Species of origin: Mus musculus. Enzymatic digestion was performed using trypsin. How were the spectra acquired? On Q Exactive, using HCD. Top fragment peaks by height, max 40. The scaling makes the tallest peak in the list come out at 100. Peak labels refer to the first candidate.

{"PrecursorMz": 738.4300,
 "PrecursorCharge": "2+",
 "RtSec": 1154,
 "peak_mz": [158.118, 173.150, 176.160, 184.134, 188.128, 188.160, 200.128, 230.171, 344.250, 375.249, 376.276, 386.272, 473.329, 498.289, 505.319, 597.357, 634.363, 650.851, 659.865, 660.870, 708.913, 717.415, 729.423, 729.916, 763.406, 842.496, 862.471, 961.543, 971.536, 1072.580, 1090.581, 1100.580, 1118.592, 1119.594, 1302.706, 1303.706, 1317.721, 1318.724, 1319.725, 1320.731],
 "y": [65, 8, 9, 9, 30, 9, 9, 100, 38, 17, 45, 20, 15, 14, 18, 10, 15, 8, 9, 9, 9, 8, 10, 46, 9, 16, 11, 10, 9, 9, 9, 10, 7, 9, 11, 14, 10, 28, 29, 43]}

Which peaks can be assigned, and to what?
376.276 is y1; 505.319 is y2; 634.363 is y3; 763.406 is y4; 862.471 is y5; 961.543 is y6; 1090.581 is y7; 386.272 is b1; 842.496 is b5; 971.536 is b6; 1100.580 is b7; 1072.580 is y7-H2O; 498.289 is b2-NH3; 597.357 is b3-NH3; 729.423 is precursor-H2O++; 729.916 is precursor-NH3++; 230.171 is cleaved tag

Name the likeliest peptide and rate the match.
(+229.16)-REVVEEEK(+229.16), probability 99%

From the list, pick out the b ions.
b1, b5, b6 and b7.

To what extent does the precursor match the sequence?
Taking 738.4271 as the calculated m/z, the error equals +3.9 ppm.

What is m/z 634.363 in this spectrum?
mz=634.363; ion=y3; description=the last 3 residues (EEK), charge 1+

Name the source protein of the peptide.
Myosin-binding protein C, fast-type (Mybpc2, Q5XKE0), residues 187 to 194.